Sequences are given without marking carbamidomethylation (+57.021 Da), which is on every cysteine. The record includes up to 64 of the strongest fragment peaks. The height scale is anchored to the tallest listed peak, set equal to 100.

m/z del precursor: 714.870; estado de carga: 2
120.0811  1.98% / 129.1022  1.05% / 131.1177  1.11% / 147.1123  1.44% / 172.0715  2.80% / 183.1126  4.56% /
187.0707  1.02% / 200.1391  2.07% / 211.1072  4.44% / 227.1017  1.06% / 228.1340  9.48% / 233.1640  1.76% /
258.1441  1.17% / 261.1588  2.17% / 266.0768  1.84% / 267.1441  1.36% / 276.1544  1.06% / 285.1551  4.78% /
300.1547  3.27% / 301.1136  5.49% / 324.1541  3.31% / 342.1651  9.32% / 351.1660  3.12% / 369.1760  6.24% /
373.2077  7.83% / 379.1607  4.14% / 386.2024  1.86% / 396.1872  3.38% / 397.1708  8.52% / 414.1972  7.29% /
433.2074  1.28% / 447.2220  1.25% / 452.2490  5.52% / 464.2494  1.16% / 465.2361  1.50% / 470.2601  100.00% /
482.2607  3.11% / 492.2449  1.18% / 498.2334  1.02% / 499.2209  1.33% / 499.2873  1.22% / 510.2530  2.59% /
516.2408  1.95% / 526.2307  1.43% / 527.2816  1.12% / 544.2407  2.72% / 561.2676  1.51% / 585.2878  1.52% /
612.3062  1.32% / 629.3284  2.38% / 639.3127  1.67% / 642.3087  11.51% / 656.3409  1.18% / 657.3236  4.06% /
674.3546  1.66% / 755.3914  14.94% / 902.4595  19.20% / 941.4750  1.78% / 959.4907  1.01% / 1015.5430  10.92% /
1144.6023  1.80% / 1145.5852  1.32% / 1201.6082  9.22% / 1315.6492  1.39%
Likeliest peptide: LNGELFLGDPPEK [near certain]
Calculated mass: 1427.7296 Da; Bonds covered: 12 of 12; Taxon: Homo sapiens; Measured neutral mass: 1427.725 Da; Residues whose order the peaks leave open: none
Labelled peaks: Imm-F 120.0811; y1-H2O 129.1022; y1 147.1123; NG internal 172.0715; GE internal 187.0707; a2 200.1391; b2-NH3 211.1072; PE internal 227.1017; b2 228.1340; LF-CO internal 233.1640; y2-H2O 258.1441; LF internal 261.1588; b3-H2O 267.1441; y2 276.1544; b3 285.1551; GEL internal 300.1547; NGE internal 301.1136; PPE internal 324.1541; y3 373.2077; a4 386.2024; b4-H2O 396.1872; b4-NH3 397.1708; b4 414.1972; FLGD internal 433.2074; GELF internal 447.2220; y4-H2O 452.2490; y4 470.2601; a5 499.2873; b5-NH3 510.2530; b5 527.2816; y5 585.2878; y6 642.3087; b6-H2O 656.3409; b6-NH3 657.3236; b6 674.3546; y7 755.3914; y8 902.4595; b9-H2O 941.4750; b9 959.4907; y9 1015.5430; y11 1201.6082; y12 1315.6492

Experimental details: This one is from Homo sapiens. Fragmentation method: HCD.